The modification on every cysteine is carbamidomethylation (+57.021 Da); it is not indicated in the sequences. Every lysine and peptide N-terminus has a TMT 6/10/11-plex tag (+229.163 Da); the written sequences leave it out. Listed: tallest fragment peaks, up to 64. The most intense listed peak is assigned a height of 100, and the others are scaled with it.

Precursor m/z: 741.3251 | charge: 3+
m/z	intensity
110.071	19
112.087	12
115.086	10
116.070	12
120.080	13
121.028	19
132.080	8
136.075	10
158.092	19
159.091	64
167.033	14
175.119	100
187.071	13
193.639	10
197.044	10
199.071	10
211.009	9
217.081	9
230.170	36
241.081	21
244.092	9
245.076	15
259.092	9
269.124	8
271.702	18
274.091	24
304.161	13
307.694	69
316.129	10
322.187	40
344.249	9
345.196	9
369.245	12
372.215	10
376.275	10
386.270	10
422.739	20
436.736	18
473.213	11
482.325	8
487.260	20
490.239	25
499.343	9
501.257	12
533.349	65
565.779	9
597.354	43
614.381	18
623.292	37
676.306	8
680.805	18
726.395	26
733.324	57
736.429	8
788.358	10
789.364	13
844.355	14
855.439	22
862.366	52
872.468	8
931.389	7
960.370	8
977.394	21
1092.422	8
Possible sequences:
  RLDEEEEDN[Deamidated]EGGEWER - firm
PTMs: deamidation on N9; Molecular formula: C88[13C]4H137N24[15N]O39; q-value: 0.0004; Measured neutral mass: 2220.953 Da
Ions assigned:
175.119,y1
307.694,b3^2+
159.091,Imm-W
733.324,y6
862.366,y7
597.354,b3-NH3
623.292,b8^2+
230.170,whole tag
726.395,b4-NH3
490.239,y3
855.439,b5-NH3
977.394,y8
241.081,internal EE-H2O
158.092,y1-NH3
614.381,b3
680.805,b9^2+
436.736,b5^2+
245.076,internal DE
844.355,y7-H2O
304.161,y2
187.071,internal EG
112.087,Imm-R-NH3
501.257,b6^2+
473.213,y3-NH3
316.129,internal EW
372.215,b4^2+
193.639,b1^2+
386.270,b1
565.779,b7^2+
217.081,internal DE-CO
244.092,internal EGG
259.092,internal EE
960.370,y8-NH3
872.468,b5
676.306,y5
482.325,b2-NH3
1092.422,y9

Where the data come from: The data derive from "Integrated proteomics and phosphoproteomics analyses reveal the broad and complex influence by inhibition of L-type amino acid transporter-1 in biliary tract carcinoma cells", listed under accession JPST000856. The sample comes from Homo sapiens. Four biliary tract cancer cell lines were treated with the LAT1-specific inhibitor JPH203 to examine changes in protein expression and phosphorylation signalling. Treated and control samples of each cell line were labelled with tandem mass tags and analysed as whole proteome and as IMAC-enriched phosphoproteome, each labelled set split into several fractions. Enzymatic digestion was performed using trypsin. Instrument | Q Exactive.